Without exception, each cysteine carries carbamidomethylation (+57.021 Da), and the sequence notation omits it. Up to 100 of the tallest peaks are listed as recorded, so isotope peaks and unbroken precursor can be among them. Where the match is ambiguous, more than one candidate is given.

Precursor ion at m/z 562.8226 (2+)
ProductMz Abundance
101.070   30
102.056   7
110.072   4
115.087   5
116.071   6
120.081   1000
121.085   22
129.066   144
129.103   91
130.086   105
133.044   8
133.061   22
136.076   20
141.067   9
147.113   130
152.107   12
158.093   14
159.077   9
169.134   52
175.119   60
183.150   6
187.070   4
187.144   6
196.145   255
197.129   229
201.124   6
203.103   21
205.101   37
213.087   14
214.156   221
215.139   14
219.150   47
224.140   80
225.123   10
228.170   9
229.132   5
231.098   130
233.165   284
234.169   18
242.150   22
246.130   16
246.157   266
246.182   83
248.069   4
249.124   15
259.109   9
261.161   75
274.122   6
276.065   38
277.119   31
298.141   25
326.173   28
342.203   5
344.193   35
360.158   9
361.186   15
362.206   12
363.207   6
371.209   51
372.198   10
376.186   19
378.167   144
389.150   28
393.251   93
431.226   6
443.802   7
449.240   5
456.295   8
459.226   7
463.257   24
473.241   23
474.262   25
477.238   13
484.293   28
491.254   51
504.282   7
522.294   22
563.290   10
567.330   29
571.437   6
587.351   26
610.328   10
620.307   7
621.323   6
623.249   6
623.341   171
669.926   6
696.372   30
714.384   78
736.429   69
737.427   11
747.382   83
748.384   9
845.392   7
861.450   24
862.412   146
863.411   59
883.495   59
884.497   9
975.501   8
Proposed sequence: QIFITEFVK
Confidence in the match: very strong, 99%
PTMs: none | Elemental formula: C55H85N11O14 | Explained intensity: 59% | Backbone bonds with an ion: 7 of 8 | Source protein: beta-N-acetylhexosaminidase (FUT82_07365, A0A0B7GSA8) | Residues: 116-124 | Measured neutral mass: 1123.631 Da | Order not shown by the fragments: Q1-I2
Fragment assignments: immonium F (120.08) | internal IT-18 (197.13) | a2 (214.16) | y5 (623.34) | internal TEF (378.17) | y1 (147.11) | internal TE (231.10) | y1-17 (130.09) | y3 (393.25) | y1-18 (129.10) | y2 (246.18) | b2-18 (224.14) | b6-18 (714.38) | y6 (736.43) | y7 (883.50) | internal FITE (491.25) | b3-18 (371.21) | internal EF (277.12) | a1 (101.07) | b4-18 (484.29) | b7-18 (861.45) | b2 (242.15) | y4 (522.29) | immonium F 13C (121.09) | internal TE-28 (203.10) | internal EF-28 (249.12) | internal IT (215.14) | internal TE-18 (213.09) | internal TEFV (477.24) | internal FIT (362.21) | y6 13C (737.43) | b2-17 (225.12) | y7 13C (884.50) | internal TEF-18 (360.16) | y2-18 (228.17) | internal EF-18 (259.11) | immonium E (102.06) | y4-18 (504.28) | internal FIT 13C (363.21) | internal IT-28 (187.14)
Likely also present: FLDCLLDAR, 2+, precursor 561.79. Ions: y1 (175.12) | y2 (246.16) | b2 (261.16) | y3 (361.19) | b3 (376.19) | y5 (587.35) | y6 (747.38) | y7 (862.41) | y8 (975.50)

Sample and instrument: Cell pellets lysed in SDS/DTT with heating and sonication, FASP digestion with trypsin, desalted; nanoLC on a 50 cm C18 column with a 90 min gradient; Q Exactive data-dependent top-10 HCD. Recorded for this sample: material: cell pellet. The protease used was trypsin. Acquisition was done on Q Exactive.